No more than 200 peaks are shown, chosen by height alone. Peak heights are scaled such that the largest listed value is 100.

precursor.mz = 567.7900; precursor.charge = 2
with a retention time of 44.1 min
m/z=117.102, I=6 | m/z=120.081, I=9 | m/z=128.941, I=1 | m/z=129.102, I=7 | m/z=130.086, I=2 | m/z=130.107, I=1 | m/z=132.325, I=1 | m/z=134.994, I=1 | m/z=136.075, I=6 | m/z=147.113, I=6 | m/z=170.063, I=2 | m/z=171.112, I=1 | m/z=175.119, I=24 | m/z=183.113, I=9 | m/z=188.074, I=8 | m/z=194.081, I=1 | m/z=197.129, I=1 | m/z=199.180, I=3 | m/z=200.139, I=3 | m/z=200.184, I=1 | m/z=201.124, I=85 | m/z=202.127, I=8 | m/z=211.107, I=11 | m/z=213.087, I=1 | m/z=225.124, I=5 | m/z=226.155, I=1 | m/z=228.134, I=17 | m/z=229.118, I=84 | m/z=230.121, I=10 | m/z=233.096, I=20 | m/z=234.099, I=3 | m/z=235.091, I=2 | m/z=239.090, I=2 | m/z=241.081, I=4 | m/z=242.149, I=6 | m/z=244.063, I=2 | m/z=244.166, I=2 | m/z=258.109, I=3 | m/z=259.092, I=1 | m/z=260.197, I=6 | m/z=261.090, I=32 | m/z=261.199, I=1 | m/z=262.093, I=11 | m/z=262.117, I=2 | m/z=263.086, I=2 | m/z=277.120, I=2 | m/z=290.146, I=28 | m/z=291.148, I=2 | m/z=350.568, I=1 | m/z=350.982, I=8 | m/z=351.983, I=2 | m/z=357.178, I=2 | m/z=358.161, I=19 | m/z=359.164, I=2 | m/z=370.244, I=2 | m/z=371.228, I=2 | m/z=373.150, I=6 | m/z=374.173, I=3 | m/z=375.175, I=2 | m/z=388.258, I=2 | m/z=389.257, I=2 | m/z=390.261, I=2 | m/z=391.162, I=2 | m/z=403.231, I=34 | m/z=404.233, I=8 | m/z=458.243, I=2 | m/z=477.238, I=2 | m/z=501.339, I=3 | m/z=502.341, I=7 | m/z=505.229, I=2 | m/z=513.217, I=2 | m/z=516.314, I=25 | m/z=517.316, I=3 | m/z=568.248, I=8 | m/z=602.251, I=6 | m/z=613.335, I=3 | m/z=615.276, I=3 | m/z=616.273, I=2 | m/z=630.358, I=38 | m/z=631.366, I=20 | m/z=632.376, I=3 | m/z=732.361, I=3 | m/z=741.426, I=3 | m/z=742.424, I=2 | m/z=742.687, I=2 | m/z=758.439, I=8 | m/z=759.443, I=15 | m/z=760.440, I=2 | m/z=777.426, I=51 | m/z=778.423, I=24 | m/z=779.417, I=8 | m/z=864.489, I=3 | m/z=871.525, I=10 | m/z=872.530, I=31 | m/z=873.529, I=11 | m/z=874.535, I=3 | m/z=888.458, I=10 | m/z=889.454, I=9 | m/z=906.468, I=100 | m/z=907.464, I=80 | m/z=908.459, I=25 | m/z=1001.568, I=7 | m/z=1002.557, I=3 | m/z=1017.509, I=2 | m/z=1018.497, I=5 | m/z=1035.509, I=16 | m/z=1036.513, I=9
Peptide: VQ(+0.98)EFNLIDR
Reliability: 90%
Modified residues: deamidation on Q2 | Precursor mass error: -5.5 ppm | Explained intensity: 68% | Precursor neutral mass: 1133.565 Da | Order not fixed by the main ion series: none
Interpreted peaks: 175.119 (y1) | 290.146 (y2) | 403.231 (y3) | 516.314 (y4) | 630.358 (y5) | 777.426 (y6) | 906.468 (y7) | 1035.509 (y8) | 229.118 (b2) | 358.161 (b3) | 505.229 (b4) | 732.361 (b6) | 613.335 (y5-NH3) | 888.458 (y7-H2O) | 1017.509 (y8-H2O) | 211.107 (b2-H2O) | 602.251 (b5-NH3) | 201.124 (a2) | 477.238 (a4) | 200.139 (NL-CO internal) | 228.134 (NL internal) | 241.081 (Q(+0.98)E-H2O internal) | 259.092 (Q(+0.98)E internal) | 262.117 (FN internal) | 277.120 (EF internal) | 373.150 (EFN-H2O internal) | 391.162 (EFN internal) | 120.081 (F immonium) | 202.127 (a2 M+1) | 230.121 (b2 M+1) | 291.148 (y2 M+1) | 359.164 (b3 M+1) | 404.233 (y3 M+1) | 517.316 (y4 M+1) | 631.366 (y5 M+1) | 778.423 (y6 M+1) | 889.454 (y7-H2O M+1) | 907.464 (y7 M+1) | 1036.513 (y8 M+1)

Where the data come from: This sample is of Homo sapiens origin. Acquired with HCD fragmentation.